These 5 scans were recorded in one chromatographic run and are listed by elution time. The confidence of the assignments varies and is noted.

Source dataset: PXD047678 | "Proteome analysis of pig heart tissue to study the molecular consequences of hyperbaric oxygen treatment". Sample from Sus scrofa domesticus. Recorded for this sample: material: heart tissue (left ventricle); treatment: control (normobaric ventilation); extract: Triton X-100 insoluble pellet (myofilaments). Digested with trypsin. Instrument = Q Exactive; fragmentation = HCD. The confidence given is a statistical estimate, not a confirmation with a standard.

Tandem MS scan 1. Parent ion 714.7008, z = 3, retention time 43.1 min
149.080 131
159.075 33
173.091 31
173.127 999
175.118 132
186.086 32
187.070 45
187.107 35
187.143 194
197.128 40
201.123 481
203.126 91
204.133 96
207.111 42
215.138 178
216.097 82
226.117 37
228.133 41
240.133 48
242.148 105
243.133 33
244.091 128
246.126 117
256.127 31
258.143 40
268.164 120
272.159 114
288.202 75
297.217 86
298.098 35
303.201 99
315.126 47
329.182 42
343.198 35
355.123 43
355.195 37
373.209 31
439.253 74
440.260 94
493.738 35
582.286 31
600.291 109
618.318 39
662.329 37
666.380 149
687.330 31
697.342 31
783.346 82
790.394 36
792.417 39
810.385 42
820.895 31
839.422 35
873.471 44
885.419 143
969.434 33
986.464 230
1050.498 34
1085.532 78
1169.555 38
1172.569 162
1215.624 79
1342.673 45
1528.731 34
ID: TVATLQGEGLSVTGT[+27.9949]VC[+57.0215]HVGK, probability 85%
Assignments: 173.127 is a2, 201.123 is b2, 986.464 is y9, 187.143 is internal-TL-CO, 215.138 is internal-TL, 1172.569 is y11, 885.419 is y8, 244.091 is internal-GEG, 272.159 is b3, 600.291 is y5, 242.148 is internal-LQ, 303.201 is y3, 204.133 is y2, 440.260 is y4, 1085.532 is y10, 240.133 is internal-GLS-H2O, 315.126 is internal-QGE, 187.070 is internal-GE, 1342.673 is y13, 810.385 is y7-H2O, 197.128 is internal-TL-H2O, 258.143 is internal-GLS, 355.195 is b4-H2O, 839.422 is b9-H2O, 343.198 is internal-TLQ, 298.098 is internal-C[+57.0215]H, 493.738 is y9 2+, 187.107 is y2-NH3, 1528.731 is y15, 969.434 is y9-NH3, 159.075 is internal-TG, 186.086 is internal-QG, 173.091 is internal-AT, 373.209 is b4

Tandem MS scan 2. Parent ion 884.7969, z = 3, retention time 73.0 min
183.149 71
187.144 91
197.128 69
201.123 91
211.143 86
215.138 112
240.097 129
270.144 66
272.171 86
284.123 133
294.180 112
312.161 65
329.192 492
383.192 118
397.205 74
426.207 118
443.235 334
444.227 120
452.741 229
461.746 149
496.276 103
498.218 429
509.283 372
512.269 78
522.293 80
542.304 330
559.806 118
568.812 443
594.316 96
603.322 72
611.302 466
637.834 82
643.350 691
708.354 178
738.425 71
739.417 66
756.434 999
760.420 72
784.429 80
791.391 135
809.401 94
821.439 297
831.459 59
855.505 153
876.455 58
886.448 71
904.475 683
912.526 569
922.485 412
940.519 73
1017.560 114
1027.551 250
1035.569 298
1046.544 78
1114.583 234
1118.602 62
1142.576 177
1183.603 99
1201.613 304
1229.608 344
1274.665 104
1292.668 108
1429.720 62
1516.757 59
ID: IPADVDPLTITSS[+27.9949]LSSDGVLTVNGPR, probability 30%; else IPADVDPLTITSSLS[+27.9949]SDGVLTVNGPR, probability 25%; else IPADVDPLTITSSLSS[+27.9949]DGVLTVNGPR, probability 25%; else IPADVDPLTITS[+27.9949]SLSSDGVLTVNGPR, probability 5%
Localization is not certain.
Assignments (first sequence): 756.434 is y7, 643.350 is y6, 904.475 is b9-H2O, 912.526 is y9, 329.192 is y3, 611.302 is b6, 498.218 is internal-PADVD, 922.485 is b9, 443.235 is y4, 542.304 is y5, 1201.613 is y12, 1035.569 is b10, 821.439 is b8, 1027.551 is y10, 1114.583 is y11, 708.354 is b7, 855.505 is y8, 284.123 is internal-PAD, 426.207 is y4-NH3, 383.192 is internal-PADV, 1017.560 is b10-H2O, 215.138 is internal-LT, 496.276 is b5, 1183.603 is y12-H2O, 809.401 is y16 2+, 201.123 is internal-LS, 187.144 is internal-LT-CO, 272.171 is y2, 211.143 is b2, 397.205 is b4, 738.425 is y7-H2O, 183.149 is a2, 197.128 is internal-LT-H2O, 1118.602 is b11-H2O, 1429.720 is y14, 1516.757 is y15

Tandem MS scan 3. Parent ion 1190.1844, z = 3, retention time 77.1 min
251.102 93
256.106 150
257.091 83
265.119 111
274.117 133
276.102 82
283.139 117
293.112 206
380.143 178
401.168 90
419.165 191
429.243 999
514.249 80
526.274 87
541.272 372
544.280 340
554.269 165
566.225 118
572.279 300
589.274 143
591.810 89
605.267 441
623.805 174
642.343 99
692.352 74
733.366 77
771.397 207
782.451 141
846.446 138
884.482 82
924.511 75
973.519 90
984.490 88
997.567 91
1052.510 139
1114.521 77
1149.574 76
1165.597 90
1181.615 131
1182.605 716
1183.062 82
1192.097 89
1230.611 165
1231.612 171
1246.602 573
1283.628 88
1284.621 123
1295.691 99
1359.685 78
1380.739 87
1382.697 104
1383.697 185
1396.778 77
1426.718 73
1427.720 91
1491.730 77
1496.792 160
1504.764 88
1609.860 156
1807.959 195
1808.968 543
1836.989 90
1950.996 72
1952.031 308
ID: WSYEYTDYEDLTFDSYMIPTSDLKPGEM[+15.9949]R, probability 45%; else WSYEYTDYEDLTFDSYMIPTSDLKP[+15.9949]GEMR, probability 40%
Localization is not certain.
Assignments (first sequence): 1182.605 is y11-CH4SO, 1246.602 is y11, 605.267 is y5, 541.272 is y5-CH4SO, 419.165 is b3-H2O, 380.143 is internal-SYE, 623.805 is y11 2+, 256.106 is b2-H2O, 782.451 is y7-CH4SO, 846.446 is y7, 274.117 is b2, 566.225 is b4, 1295.691 is y12-CH4SO, 642.343 is internal-PTSDLK, 401.168 is internal-PTSD, 591.810 is y11-CH4SO 2+, 514.249 is internal-PTSDL, 1359.685 is y12, 733.366 is y6

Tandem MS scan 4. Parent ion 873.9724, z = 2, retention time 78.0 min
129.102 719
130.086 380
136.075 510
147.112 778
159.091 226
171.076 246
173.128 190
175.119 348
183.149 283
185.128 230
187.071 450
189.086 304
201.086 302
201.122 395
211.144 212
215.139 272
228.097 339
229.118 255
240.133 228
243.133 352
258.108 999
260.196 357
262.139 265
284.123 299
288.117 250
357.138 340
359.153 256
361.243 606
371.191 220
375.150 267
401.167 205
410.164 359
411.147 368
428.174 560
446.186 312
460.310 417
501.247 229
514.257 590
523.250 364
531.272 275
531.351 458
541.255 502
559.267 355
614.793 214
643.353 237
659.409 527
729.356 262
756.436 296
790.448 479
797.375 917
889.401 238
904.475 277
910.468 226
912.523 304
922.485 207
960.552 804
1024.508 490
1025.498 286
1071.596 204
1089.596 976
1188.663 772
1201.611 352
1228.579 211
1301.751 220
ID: STGEALVQ[+0.9840]GLMGAAVTLK, probability 99%
Assignments: 258.108 is internal-GEA, 1089.596 is y11, 960.552 is y10, 147.112 is y1, 1188.663 is y12, 129.102 is y1-H2O, 361.243 is y3, 428.174 is b5-H2O, 659.409 is y7, 541.255 is b6-H2O, 790.448 is y8, 531.351 is y5, 187.071 is internal-GE, 460.310 is y4, 201.122 is internal-VT, 130.086 is y1-NH3, 260.196 is y2, 559.267 is b6, 357.138 is b4-H2O, 228.097 is b3-H2O, 446.186 is b5, 189.086 is b2, 201.086 is internal-EA, 531.272 is a6, 215.139 is internal-TL, 375.150 is b4, 359.153 is internal-TGEA, 229.118 is internal-VQ[+0.9840], 288.117 is internal-TGE, 171.076 is b2-H2O, 185.128 is internal-AL, 371.191 is internal-GEAL, 1301.751 is y13, 173.128 is internal-VT-CO

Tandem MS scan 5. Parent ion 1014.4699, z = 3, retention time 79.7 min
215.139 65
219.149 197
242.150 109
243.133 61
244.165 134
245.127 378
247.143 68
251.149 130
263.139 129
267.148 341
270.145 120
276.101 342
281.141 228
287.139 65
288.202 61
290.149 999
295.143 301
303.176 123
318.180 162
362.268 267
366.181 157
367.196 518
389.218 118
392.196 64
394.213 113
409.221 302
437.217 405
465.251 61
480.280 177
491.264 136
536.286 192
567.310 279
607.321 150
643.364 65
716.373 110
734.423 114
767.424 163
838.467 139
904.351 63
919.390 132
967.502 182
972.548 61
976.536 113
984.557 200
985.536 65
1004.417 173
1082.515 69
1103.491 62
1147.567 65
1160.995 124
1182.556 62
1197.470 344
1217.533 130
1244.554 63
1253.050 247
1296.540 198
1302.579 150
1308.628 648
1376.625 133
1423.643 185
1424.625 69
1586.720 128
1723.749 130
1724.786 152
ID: AAFFVALDEESHHYDPEDEASLSLYGK at M+1, probability 99%
Assignments: 290.149 is b3, 1308.628 is y12, 367.196 is y3, 437.217 is b4, 267.148 is internal-FF-CO, 409.221 is a4, 295.143 is internal-FF, 567.310 is y5, 1253.050 is y22 2+, 219.149 is internal-FV-CO, 536.286 is b5, 1423.643 is y13, 967.502 is y9, 480.280 is y4, 767.424 is y7, 318.180 is internal-FVA, 366.181 is internal-AFF, 607.321 is b6, 1302.579 is y23 2+, 838.467 is y8, 1723.749 is y15, 1217.533 is y21 2+, 1586.720 is y14, 1160.995 is y20 2+, 394.213 is internal-FFV, 1082.515 is y10, 247.143 is internal-FV, 1244.554 is y22-NH3 2+, 1103.491 is y19 2+, 465.251 is internal-AFFV